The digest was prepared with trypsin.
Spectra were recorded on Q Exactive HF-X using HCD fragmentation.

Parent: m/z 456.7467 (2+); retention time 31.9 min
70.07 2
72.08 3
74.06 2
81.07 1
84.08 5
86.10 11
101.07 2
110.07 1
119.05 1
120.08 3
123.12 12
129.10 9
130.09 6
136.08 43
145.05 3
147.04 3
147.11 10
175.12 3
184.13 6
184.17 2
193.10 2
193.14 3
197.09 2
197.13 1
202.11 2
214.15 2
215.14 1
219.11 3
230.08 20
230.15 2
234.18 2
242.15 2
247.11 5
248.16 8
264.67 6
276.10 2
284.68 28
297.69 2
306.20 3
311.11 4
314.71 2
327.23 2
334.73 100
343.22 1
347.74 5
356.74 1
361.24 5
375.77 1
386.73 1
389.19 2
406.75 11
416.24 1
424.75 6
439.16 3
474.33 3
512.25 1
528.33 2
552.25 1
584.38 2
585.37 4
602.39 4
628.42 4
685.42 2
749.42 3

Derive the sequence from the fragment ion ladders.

The precursor at m/z 456.7467, charge 2+, has a neutral mass of 911.479 Da.

y ions, from the C-terminus, starting at water plus a proton (19.018):
y1 147.11: +128.09 = K
y2 248.16: +101.05 = T
y3 361.24: +113.08 = L/I
y4 474.33: +113.09 = L/I
y5 602.39: +128.06 = Q
y6 749.42: +147.03 = M(+15.99)
MH+ exceeds the last y ion by 163.07, corresponding to Y

We read the b series from the N-terminus, starting from a proton (1.007):
b2 311.11: +310.10 = a gap consistent with M(+15.99) + Y
b3 439.16: +128.05 = Q
b4 552.25: +113.09 = L/I
Subtract the last b ion from the whole peptide (MH+, less water): 342.23 = an unread stretch

YM[Oxidation]QILTK is the matched peptide, and its calculated mass is 911.479 Da. The masses do not tell L from I, so that choice is not read from the ladders.

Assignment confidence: 99%
Annotated peaks: y1 147.11, y2 248.16, y3 361.24, y4 474.33, y5 602.39, y6 749.42, b2 311.11, b3 439.16, b4 552.25, y1-H2O 129.10, y1-NH3 130.09, y2-H2O 230.15, y5-H2O 584.38, y6-CH4SO 685.42, b2-CH4SO 247.11, p-CH4SO²⁺ 424.75, int M[Oxidation]QI 389.19, immonium T 74.06, immonium K-NH3 84.08, immonium L/I 86.10, immonium Q 101.07, immonium Y 136.08